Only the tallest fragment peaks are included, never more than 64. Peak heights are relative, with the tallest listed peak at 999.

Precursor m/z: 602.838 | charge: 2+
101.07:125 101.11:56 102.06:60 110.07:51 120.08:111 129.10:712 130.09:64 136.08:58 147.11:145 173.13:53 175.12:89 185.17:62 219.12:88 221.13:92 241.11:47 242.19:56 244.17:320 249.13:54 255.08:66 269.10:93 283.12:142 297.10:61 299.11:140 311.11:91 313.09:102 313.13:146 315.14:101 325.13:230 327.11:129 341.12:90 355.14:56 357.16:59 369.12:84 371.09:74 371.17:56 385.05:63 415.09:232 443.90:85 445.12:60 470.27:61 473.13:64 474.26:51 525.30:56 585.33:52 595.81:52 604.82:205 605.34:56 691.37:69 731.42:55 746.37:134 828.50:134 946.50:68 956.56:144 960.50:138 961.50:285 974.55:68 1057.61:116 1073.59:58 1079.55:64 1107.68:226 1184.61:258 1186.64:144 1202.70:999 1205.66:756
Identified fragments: 101.07: immonium Q, 101.11: immonium K, 120.08: immonium F, 129.10: y1-H2O, 130.09: y1-NH3, 147.11: y1, 221.13: a2, 244.17: y2, 249.13: b2, 470.27: y9-NH3^2, 828.50: y8, 956.56: y9, 961.50: b9, 1057.61: y10
Possible sequences:
- FTQSQAGKIPK | 0.99
Mods: none
Formula: C54H89N15O16
Monoisotopic mass: 1203.6612 Da
Share of listed intensity explained: 28%
Protein: Structural maintenance of chromosomes protein 2 (Smc2, Q8CG48)
Location: 1171-1181
Organism: Mus musculus
Observed mass: 1203.661 Da
Residues the ladder does not order: S4-I9

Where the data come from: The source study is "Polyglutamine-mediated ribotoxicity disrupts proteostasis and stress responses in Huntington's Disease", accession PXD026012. Organisms in this study: Homo sapiens and Mus musculus. The proteins underwent trypsin digestion. These are deconvoluted peaks, so an ion of higher charge, the precursor included, can appear at its 1+ m/z.